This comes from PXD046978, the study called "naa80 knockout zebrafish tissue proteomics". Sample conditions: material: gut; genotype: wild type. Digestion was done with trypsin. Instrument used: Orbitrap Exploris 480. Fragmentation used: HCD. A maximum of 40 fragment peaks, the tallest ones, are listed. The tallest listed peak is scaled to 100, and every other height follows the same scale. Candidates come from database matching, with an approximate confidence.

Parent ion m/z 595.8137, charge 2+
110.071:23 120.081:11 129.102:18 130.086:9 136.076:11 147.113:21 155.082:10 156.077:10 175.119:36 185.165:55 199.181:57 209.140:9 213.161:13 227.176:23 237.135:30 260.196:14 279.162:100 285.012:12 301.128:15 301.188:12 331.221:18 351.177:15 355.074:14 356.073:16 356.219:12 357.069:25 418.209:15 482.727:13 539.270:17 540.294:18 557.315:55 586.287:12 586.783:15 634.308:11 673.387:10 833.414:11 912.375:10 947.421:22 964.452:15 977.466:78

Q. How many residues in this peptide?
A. The peptide is 9 residues long.

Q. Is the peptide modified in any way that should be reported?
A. No modification to report.

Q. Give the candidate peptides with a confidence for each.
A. LIEYDPERR
How sure: confident
Lower-ranked matches: nothing close

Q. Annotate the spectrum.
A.
* 175.119 = y(1)
* 331.221 = y(2)
* 557.315 = y(4)
* 279.162 = y(4)^2
* 418.209 = y(6)^2
* 964.452 = y(7)
* 482.727 = y(7)^2
* 539.270 = y(8)^2
* 227.176 = b(2)
* 356.219 = b(3)
* 634.308 = b(5)
* 540.294 = y(4)-NH3
* 947.421 = y(7)-NH3
* 199.181 = a(2)
* 136.076 = imm. Y

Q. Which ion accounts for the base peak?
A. The identity of the m/z 279.162 peak is y(4)^2: the last 4 residues (PERR), charge 2+.